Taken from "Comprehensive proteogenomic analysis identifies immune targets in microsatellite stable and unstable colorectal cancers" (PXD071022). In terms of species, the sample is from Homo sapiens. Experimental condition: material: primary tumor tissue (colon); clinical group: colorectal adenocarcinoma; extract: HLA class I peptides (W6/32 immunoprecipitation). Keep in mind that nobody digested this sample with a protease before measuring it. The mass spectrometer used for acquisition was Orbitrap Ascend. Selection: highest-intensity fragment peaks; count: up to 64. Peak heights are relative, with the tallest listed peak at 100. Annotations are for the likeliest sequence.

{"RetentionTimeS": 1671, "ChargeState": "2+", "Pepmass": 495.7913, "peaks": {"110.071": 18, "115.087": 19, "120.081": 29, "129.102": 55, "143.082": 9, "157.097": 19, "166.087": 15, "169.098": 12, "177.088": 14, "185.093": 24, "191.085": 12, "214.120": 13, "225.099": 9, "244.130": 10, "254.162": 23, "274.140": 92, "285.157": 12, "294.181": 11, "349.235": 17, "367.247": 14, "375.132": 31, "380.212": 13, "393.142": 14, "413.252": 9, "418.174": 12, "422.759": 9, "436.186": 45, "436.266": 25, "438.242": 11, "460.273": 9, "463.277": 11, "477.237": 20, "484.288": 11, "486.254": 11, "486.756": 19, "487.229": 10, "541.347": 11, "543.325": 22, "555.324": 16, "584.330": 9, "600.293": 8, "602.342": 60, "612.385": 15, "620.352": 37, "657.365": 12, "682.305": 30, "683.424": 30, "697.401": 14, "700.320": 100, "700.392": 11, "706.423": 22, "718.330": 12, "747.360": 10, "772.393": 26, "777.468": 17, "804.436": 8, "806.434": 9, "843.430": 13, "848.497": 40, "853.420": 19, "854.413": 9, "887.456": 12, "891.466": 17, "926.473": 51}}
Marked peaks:
ion	m/z
y1 +F	166.087
y2 +K	294.181
y7	706.423
y8 +A	777.468
y9 +A	848.497
y10 2+ +A	460.273
b2 +AA	143.082
b3 +A	214.120
b4 +A	285.157
b6 +AK	484.288
b7 +A	555.324
b9 +AA	697.401
b10 2+ +K	413.252
a2	115.087
imm(F)	120.081
Top hit: AAAAAKAAAKF
Assignment confidence: confident, 99%
Modified residues: none; Formula: C45H75N13O12; Precursor mass error: +2.3 ppm; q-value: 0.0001; From protein: Elastin (ELN, P15502); Residues: 256-266; Species: Homo sapiens; Neutral mass: 989.568 Da; Stretches of unproven order: A5-K6